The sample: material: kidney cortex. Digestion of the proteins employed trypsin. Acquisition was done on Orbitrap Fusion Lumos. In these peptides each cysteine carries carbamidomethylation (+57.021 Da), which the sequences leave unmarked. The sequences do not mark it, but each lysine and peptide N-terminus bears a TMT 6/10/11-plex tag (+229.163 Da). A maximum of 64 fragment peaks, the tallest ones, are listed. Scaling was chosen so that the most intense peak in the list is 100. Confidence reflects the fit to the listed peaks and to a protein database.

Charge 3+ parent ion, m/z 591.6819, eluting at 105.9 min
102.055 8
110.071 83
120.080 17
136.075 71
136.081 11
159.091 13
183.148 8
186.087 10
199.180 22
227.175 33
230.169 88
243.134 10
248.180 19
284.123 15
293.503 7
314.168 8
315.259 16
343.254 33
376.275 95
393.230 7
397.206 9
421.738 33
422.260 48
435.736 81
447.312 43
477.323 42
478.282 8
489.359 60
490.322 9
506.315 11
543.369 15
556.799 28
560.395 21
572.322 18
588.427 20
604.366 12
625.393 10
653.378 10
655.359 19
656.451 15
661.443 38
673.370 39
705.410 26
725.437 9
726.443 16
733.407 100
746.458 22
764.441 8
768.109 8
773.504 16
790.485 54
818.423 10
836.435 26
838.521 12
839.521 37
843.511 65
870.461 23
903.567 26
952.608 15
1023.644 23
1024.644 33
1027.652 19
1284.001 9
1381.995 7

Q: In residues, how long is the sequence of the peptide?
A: 11 residues long.

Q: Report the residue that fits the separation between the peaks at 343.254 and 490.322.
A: With a residue mass of 147.068, phenylalanine (F) matches the gap of 147.068.

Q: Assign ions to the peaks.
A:
102.055 imm(E)
110.071 imm(H)
120.080 imm(F)
230.169 cleaved tag
314.168 IEA internal
315.259 a1
343.254 b1
376.275 y1
435.736 b5++
477.323 y2
490.322 b2
556.799 b7++
604.366 b3
661.443 y4
705.410 a4
733.407 b4
790.485 y5
870.461 b5
903.567 y6

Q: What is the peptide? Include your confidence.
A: LFNEHIEALTK (prob. 0.99)

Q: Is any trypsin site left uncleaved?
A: No missed sites.

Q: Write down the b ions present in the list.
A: b1, b2, b3, b4, b5 and b7.

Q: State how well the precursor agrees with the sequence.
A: m/z calculated: 591.6819. Resulting error: 0.0 ppm.

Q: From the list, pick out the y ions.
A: y1, y2, y4, y5 and y6.